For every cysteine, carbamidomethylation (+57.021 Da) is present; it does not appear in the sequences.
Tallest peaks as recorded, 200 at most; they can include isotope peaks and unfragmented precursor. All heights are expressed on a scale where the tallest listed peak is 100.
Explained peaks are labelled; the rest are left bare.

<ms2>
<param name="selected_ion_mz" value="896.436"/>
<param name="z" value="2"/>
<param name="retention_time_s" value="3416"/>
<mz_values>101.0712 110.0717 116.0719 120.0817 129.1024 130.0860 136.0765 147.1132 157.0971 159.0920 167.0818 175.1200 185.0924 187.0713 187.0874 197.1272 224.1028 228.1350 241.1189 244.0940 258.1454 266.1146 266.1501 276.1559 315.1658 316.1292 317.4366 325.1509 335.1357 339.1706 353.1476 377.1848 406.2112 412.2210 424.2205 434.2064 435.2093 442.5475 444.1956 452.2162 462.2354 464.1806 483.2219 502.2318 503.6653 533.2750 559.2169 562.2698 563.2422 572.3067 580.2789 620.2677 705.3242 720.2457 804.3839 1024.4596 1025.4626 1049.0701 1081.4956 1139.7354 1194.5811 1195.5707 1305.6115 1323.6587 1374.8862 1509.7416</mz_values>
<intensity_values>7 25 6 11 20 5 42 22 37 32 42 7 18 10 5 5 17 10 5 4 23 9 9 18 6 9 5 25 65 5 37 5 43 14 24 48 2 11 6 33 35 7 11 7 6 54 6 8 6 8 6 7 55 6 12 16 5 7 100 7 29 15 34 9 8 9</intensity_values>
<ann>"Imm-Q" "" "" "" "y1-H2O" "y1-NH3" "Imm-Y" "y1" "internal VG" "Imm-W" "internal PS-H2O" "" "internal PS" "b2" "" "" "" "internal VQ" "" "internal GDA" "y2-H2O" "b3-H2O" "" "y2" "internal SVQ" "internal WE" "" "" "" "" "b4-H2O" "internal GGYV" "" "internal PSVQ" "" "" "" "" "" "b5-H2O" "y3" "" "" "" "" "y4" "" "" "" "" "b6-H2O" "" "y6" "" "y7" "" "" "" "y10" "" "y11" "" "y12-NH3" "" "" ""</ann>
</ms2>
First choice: EGPSVQIGGYVGDAWEK
Match probability: 0.99
PTMs: none
Chemical formula: C80H118N20O27
Calculated monoisotopic mass: 1790.8475 Da
Share of listed intensity explained: 61%
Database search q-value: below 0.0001
Precursor neutral mass: 1790.857 Da
Order not shown by the fragments: E1-G2, P3-Q6, G8-Y10, G12-D13

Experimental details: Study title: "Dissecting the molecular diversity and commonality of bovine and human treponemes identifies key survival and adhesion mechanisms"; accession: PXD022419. Experimental condition: material: cell pellet. Proteolytic enzyme: trypsin. Acquisition instrument: Q Exactive.